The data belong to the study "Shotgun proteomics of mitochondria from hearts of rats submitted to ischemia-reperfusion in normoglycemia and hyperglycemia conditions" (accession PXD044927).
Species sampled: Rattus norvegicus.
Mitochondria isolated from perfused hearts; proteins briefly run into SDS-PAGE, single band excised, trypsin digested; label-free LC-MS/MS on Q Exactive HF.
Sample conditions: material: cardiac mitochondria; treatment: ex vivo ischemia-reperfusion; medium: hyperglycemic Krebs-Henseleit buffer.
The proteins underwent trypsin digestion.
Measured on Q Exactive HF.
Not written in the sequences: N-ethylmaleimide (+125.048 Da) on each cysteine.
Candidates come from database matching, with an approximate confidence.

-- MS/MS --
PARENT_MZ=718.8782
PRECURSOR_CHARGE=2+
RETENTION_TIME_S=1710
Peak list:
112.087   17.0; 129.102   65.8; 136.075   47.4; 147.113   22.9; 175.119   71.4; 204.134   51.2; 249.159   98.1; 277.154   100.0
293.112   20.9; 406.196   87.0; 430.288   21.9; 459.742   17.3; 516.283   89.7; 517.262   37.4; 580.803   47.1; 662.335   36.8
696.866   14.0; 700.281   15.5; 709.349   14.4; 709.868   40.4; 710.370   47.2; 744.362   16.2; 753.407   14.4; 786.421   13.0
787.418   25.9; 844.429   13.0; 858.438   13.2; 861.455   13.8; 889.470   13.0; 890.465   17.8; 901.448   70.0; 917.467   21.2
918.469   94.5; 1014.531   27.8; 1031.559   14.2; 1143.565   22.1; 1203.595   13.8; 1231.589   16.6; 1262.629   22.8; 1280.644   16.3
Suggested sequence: LYEIGGGTSEVRR
Confidence: firm, 99%
Elemental formula: C61H101N19O21 | Mass error: -0.1 ppm | Explained intensity: 73% | Backbone bonds with an ion: 7 of 12 | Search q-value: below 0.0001 | Protein: Isovaleryl-CoA dehydrogenase, mitochondrial (Ivd, P12007) | Position in protein: 400-412 | Protein's organism: Rattus norvegicus
Peak annotations: Imm-R-NH3 (112.087) | Imm-Y (136.075) | y1 (175.119) | a2 (249.159) | b2 (277.154) | internal-YE (293.112) | b3 (406.196) | y3 (430.288) | y9 2+ (459.742) | y10 2+ (516.283) | y11 2+ (580.803) | y12 2+ (662.335) | p-H2O 2+ (709.868) | p-NH3 2+ (710.370) | y7-H2O (786.421) | y8-NH3 (844.429) | y8 (861.455) | y9-NH3 (901.448) | y9 (918.469) | y10-NH3 (1014.531) | y10 (1031.559) | y11-NH3 (1143.565) | b12 (1262.629)